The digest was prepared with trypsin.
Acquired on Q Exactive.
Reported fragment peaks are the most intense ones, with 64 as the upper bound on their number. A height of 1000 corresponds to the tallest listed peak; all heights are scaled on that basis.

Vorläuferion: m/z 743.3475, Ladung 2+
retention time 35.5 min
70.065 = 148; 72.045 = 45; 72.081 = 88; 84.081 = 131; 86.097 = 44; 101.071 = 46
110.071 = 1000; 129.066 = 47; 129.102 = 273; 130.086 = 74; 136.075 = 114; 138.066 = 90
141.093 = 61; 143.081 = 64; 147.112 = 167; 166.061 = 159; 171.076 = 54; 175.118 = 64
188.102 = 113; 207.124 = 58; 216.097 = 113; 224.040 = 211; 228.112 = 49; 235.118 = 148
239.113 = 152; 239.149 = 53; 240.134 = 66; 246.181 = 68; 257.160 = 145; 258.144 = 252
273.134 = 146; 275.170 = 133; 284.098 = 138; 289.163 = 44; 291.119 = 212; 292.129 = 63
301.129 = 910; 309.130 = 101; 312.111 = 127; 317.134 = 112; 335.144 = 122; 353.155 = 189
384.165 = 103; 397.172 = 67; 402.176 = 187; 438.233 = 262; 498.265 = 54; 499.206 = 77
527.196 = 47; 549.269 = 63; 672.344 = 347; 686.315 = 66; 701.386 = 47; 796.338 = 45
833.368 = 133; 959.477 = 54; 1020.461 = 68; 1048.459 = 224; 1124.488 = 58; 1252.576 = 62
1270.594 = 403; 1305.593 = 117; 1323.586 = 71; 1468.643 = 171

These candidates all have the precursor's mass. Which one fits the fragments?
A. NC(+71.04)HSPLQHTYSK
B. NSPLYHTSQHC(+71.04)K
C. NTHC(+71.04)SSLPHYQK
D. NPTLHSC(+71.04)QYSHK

Answer C: NTHC(+71.04)SSLPHYQK.

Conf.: 99%
Peak identities: y1 (147.112); y2 (275.170); y3 (438.233); y5 (672.344); y10 (1270.594); b2 (216.097); b3 (353.155); b4 (527.196); b9 (1048.459); y1-H2O (129.102); y1-NH3 (130.086); y2-H2O (257.160); y2-NH3 (258.144); y10-H2O (1252.576); b3-H2O (335.144); b7-H2O (796.338); a2 (188.102); a4 (499.206); a9 (1020.461); internal PH-CO (207.124); internal PH (235.118); internal TH (239.113); internal HY-CO (273.134); internal YQ (292.129); internal HY (301.129); internal HC(+71.04) (312.111); imm. P (70.065); imm. K-NH3 (84.081); imm. L/I (86.097); imm. Q (101.071); imm. H (110.071); imm. Y (136.075)